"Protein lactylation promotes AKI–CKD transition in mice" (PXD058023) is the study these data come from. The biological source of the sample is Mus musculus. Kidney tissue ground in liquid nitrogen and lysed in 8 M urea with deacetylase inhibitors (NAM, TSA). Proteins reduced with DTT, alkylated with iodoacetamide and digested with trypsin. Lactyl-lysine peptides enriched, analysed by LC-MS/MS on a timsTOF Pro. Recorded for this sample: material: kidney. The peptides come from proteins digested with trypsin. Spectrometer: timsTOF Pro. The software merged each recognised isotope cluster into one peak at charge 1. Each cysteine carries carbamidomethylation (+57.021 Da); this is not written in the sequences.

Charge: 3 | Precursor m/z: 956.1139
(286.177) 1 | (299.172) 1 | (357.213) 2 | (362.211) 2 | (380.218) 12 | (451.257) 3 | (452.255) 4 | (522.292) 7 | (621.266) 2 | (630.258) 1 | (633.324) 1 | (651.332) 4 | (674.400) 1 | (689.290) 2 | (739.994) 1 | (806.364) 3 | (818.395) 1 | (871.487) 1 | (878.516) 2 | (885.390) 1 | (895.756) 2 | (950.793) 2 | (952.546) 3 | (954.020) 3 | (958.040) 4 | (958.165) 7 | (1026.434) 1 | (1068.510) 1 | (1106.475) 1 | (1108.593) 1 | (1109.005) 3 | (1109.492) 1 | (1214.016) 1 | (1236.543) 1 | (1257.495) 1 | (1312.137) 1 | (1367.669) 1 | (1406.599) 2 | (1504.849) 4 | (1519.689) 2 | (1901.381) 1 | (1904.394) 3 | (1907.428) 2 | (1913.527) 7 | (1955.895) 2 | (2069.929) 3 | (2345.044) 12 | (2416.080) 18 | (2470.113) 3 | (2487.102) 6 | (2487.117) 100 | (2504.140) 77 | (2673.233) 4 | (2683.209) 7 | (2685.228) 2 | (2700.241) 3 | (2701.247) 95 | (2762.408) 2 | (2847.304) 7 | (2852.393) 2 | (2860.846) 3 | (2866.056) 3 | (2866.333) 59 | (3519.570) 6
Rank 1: TTAHYDPDTQEFILHSPDFEAAK[hydroxyisobutyryl]F
Chance of being right: 40%
Observed mass: 2865.320 Da
Matched peaks:
- 2487.117: b22
- 2701.247: b23
- 2866.333: prec
- 2416.080: b21
- 2345.044: b20
- 380.218: y2
- 2683.209: b23-H2O
- 522.292: y4
- 651.332: y5
- 451.257: y3
- 2470.113: b22-NH3
- 357.213: internal-AAK[hydroxyisobutyryl]
- 689.290: b6
- 1519.689: b13
- 1406.599: b12
- 621.266: b11-H2O^2
- 362.211: y2-H2O
- 286.177: internal-AK[hydroxyisobutyryl]
- 630.258: b11^2
- 633.324: y5-H2O